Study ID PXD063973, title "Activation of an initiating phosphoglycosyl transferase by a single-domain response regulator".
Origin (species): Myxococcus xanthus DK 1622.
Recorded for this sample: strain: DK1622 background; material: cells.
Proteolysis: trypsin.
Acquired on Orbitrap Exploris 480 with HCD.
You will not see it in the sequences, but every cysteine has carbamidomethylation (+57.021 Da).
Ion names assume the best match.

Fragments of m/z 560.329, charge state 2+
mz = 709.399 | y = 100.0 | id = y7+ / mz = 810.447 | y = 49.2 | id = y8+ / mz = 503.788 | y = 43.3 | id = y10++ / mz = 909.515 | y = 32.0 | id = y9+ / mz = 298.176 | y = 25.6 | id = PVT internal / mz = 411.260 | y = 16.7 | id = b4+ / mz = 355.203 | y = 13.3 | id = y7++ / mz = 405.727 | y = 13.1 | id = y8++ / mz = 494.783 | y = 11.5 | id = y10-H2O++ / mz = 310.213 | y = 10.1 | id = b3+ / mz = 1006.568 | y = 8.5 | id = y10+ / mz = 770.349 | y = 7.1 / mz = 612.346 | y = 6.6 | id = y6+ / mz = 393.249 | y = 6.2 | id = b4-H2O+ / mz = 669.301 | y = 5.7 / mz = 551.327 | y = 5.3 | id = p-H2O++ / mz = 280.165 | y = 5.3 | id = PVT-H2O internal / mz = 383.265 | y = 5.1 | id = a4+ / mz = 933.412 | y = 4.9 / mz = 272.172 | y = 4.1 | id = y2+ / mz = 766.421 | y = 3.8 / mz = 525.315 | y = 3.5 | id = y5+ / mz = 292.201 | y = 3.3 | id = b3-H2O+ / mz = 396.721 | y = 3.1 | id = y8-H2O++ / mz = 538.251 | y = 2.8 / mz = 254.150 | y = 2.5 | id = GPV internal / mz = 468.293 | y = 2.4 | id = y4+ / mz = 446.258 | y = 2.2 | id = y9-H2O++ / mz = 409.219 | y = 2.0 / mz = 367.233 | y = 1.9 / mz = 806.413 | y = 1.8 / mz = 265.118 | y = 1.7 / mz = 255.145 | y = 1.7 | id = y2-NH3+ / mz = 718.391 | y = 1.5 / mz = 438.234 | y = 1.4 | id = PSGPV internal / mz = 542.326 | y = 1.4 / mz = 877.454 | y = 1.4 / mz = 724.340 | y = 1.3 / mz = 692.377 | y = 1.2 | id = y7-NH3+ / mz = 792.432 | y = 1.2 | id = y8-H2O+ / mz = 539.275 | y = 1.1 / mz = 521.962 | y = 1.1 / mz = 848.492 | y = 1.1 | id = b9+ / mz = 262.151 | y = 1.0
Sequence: LPVTPSGPVPR
Match probability: 0.99
Modifications: none
Formula: C51H86N14O14
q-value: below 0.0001
Protein match: Pyruvate carboxylase (pyc, Q1D5L2)
Residues: 505-515
Precursor neutral mass: 1118.643 Da
Likely interfering peptide: GEYTMEFSR/2 at m/z 560.24, with y2+ 262.151, y3+ 409.219, y5+ 669.301, y6+ 770.349, y7+ 933.412